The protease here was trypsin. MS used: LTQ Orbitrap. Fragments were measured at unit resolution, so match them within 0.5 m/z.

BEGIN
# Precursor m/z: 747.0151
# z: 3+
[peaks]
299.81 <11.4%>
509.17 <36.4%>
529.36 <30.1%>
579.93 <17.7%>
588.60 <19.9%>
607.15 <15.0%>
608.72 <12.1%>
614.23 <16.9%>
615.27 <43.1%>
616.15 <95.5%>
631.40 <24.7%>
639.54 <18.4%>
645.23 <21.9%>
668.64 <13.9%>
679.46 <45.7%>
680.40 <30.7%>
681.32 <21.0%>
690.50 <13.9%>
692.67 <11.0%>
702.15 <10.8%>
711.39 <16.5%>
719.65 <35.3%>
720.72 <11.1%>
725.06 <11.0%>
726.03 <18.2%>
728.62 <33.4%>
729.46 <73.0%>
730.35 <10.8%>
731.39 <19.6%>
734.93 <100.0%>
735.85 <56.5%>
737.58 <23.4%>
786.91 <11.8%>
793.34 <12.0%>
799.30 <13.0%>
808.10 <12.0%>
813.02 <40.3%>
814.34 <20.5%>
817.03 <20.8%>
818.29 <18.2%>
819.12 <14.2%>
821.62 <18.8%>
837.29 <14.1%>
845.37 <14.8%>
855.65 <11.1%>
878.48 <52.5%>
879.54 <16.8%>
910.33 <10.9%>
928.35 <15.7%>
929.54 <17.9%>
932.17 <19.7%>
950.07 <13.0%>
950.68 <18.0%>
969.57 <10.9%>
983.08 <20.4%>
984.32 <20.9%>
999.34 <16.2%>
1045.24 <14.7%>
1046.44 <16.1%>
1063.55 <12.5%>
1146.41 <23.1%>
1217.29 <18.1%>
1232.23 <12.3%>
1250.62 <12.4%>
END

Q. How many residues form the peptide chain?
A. A total of 19 residues.

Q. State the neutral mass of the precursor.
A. 2238.023 Da = 3 × (m/z − 1.00728).

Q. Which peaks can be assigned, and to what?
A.
529.36,y4
616.15,y5 +S
731.39,y6 +D
845.37,y7 +N
588.60,y10 2+ +TET
645.23,y11 2+ +L
702.15,y12 2+ +L
817.03,y14 2+ +ET
607.15,b5
837.29,b7 +ET
1063.55,b9 +LL
928.35,y8-H2O or y16-H2O 2+

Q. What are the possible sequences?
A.
- YDSLQETLLTETNDSPQER, firm